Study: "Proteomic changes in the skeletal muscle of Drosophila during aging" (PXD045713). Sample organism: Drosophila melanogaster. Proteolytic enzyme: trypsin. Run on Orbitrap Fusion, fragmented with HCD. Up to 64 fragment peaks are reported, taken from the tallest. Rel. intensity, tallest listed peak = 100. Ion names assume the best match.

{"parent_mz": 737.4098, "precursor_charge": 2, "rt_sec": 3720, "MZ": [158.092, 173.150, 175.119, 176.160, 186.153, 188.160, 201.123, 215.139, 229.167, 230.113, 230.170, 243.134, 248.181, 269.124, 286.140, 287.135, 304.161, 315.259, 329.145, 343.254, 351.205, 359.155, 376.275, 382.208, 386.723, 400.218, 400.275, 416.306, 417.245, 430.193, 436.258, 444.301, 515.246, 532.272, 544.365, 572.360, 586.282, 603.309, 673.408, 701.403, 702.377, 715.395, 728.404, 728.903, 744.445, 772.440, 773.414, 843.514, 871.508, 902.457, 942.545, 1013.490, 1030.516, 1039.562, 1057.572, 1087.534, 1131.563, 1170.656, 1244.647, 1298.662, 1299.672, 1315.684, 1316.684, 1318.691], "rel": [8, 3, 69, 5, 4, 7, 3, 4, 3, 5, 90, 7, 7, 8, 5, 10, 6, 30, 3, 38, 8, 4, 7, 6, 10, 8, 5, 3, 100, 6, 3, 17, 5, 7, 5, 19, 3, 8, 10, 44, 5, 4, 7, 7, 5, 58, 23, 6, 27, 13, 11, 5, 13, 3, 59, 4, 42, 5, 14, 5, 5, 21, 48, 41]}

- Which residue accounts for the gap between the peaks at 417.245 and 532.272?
  Taking the difference yields 115.027, in agreement with aspartate (D), residue mass 115.027.

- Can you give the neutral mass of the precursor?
  Mass (neutral) 1472.805 Da, computed as (m/z − 1.00728) × 2.

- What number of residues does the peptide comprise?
  Its length is 11 residues.

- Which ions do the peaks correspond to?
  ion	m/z
y1-NH3	158.092
y1	175.119
int. LE-CO	215.139
int. TQ	230.113
intact tag	230.170
int. LE	243.134
int. VAD	286.140
y2-NH3	287.135
y2	304.161
a1	315.259
int. QEA	329.145
b1	343.254
int. TQE	359.155
y3-NH3	400.218
a2	416.306
y3	417.245
int. TQEA	430.193
b2	444.301
y4-NH3	515.246
y4	532.272
a3	544.365
b3	572.360
y5-NH3	586.282
y5	603.309
a4	673.408
b4	701.403
y6	702.377
prec-H2O^2+	728.404
prec-H2O^2+ isotope	728.903
a5	744.445
b5	772.440
y7	773.414
a6	843.514
b6	871.508
y8	902.457
b7	942.545
y9-NH3	1013.490
y9	1030.516
b8-H2O	1039.562
b8	1057.572
y10	1131.563
b9	1170.656

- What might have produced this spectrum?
  (tmt)-LTQEAVADLER
Reliability: confident
Alternative assignments: n/a